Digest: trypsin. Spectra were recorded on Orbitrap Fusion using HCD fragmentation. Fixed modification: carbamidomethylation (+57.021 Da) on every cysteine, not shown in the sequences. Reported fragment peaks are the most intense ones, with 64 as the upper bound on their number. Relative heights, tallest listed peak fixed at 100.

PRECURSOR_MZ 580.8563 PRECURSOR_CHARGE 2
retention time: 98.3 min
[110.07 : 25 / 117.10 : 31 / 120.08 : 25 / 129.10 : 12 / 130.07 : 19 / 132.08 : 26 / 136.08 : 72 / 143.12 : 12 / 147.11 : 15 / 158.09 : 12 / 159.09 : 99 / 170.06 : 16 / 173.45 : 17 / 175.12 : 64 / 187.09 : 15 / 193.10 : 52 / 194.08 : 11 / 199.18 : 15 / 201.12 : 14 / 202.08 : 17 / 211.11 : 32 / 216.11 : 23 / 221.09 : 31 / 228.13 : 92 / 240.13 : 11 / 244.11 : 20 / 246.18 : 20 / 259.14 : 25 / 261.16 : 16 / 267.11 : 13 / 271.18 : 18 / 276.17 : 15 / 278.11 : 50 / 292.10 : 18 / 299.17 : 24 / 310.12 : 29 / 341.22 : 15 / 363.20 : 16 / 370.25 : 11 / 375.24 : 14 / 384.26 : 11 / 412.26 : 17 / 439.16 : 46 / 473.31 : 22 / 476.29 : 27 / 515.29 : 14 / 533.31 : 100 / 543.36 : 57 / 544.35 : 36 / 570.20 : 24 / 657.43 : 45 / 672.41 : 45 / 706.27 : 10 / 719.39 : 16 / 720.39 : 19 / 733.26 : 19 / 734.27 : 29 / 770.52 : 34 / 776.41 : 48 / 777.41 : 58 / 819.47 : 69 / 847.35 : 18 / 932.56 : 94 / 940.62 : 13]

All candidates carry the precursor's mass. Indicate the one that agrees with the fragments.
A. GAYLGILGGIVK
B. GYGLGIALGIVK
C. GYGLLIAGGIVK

Answer: C, GYGLLIAGGIVK.

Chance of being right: 0.99
Ion assignments: y1 +K (147.11), y2 +V (246.18), y5 +GGI (473.31), y6 +A (544.35), y7 +I (657.43), y8 +L (770.52), y10 +GL (940.62), b2 +GY (221.09), b3 +G (278.11), y1-H2O (129.10), a2 (193.10), int. GGI (228.13), int. IAGG (299.17), immonium Y (136.08)